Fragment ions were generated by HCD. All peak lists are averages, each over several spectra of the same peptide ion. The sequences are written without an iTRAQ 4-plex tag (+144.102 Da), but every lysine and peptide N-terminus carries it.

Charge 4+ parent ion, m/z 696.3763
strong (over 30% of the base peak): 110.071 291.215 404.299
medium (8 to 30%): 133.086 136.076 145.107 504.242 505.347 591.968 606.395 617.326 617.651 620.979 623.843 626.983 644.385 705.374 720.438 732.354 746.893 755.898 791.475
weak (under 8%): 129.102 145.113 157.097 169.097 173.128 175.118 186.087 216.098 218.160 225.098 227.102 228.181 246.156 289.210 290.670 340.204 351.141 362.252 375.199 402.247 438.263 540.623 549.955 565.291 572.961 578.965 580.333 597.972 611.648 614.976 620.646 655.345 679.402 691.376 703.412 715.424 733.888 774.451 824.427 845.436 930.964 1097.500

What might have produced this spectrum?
{"TEEIDLEKYTHSGSIANTTLK": 0.99}

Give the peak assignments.
  110.071 H immonium
  136.076 Y immonium
  145.107 tag ion
  186.087 int AN
  216.098 int NT
  218.160 a(1)
  225.098 int HS
  246.156 b(1)
  291.215 y(1)
  375.199 b(2)
  402.247 int EK
  404.299 y(2)
  504.242 b(3)
  505.347 y(3)
  549.955 b(11)(3+)
  578.965 b(12)(3+)
  597.972 b(13)(3+)
  606.395 y(4)
  617.326 b(4)
  623.843 b(8)(2+)
  626.983 b(14)(3+)
  703.412 y(5)-NH3
  705.374 b(9)(2+)
  720.438 y(5)
  732.354 b(5)
  746.893 b(10)-H2O(2+)
  755.898 b(10)(2+)
  774.451 y(6)-NH3
  791.475 y(6)
  824.427 b(11)(2+)
  845.436 b(6)
  930.964 b(14)-H2O(2+)

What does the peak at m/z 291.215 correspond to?
The signal at m/z 291.215 corresponds to y(1), namely the last residue (K), charge 1+.

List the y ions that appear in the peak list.
y1, y2, y3, y4, y5 and y6.